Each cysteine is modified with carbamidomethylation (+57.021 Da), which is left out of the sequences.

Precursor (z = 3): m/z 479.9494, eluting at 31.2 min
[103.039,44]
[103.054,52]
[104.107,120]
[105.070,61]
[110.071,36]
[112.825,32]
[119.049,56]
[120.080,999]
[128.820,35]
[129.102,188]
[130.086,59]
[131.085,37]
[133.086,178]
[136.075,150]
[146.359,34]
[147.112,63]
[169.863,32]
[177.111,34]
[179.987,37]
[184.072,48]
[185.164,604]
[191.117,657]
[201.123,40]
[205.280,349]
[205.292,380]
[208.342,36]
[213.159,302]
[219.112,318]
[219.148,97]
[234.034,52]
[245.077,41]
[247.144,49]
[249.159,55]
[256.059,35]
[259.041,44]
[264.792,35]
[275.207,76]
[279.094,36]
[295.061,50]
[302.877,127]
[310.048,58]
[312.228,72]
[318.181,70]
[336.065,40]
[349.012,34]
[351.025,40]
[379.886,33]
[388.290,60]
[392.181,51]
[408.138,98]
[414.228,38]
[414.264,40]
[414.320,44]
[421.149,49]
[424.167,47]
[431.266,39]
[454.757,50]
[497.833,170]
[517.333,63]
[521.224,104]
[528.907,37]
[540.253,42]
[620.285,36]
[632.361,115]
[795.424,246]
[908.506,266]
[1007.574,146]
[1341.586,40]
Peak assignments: Imm-F 120.080 | a(2) 191.117 | VL-CO internal 185.164 | b(2) 219.112 | VL internal 213.159 | y(7) 908.506 | y(6) 795.424 | y(1)-H2O 129.102 | Imm-Y 136.075 | y(8) 1007.574 | y(5) 632.361 | LYDE internal 521.224 | YDE internal 408.138 | FV-CO internal 219.148 | y(2) 275.207 | VLV internal 312.228 | b(3) 318.181 | y(4) 517.333 | y(1) 147.112 | y(3) 388.290 | y(1)-NH3 130.086 | LYD internal 392.181 | y(7)^2+ 454.757 | FV internal 247.144 | DE internal 245.077 | b(4) 431.266 | YD internal 279.094
Peptide matches:
  AFVLVLYDEIKK: 0.99
Molecular formula: C70H112N14O18; Theoretical neutral mass: 1436.8279 Da; Precursor mass error: -1.1 ppm; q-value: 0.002; Measured neutral mass: 1436.826 Da; Residues whose order the peaks leave open: A1-F2

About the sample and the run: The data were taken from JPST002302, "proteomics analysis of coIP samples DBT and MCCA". The biological material was derived from Mus musculus. Sample conditions: genotype: wild type; treatment: anti-MCCA antibody pull-down. Digest: trypsin. Acquired on Q Exactive with HCD.